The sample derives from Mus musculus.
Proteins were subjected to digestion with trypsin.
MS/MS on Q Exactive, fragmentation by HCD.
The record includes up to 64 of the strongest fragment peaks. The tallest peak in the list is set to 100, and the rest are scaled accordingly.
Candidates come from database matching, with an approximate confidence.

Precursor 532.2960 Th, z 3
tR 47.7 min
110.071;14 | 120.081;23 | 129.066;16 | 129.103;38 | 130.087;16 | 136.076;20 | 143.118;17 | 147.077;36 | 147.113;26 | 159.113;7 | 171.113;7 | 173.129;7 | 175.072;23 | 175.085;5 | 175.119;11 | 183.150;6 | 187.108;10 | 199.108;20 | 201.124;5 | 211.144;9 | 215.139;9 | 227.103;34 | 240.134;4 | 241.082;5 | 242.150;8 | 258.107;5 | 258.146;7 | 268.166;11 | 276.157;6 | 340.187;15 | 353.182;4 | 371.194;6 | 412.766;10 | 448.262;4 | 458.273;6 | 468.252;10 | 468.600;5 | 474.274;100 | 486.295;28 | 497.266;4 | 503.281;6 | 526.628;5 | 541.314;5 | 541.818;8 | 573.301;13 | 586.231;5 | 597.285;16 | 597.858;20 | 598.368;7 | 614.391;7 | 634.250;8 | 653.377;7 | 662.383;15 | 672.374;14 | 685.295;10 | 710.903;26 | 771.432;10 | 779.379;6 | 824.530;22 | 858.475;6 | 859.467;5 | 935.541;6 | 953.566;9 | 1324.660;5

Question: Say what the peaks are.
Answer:
147.113,y1 +K
276.157,y2 +E
486.295,y4 +PL
614.391,y5 +K
824.530,y7 +PI
412.766,y7++
953.566,y8 +E
541.314,y9++ +Q
597.858,y10++ +I
662.383,y11++ +E
710.903,y12++ +P
474.274,y12+++
175.072,b2 +SS
129.103,y1-H2O
130.087,y1-NH3
258.146,y2-H2O
935.541,y8-H2O
653.377,y11-H2O++
147.077,a2
526.628,prec-NH3+++
340.187,int(PEI)
353.182,int(EIQ-H2O)
371.194,int(EIQ)
597.285,int(PEIQE)

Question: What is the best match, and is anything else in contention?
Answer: SSPEIQEPIKPLEK
Probability correct: 99%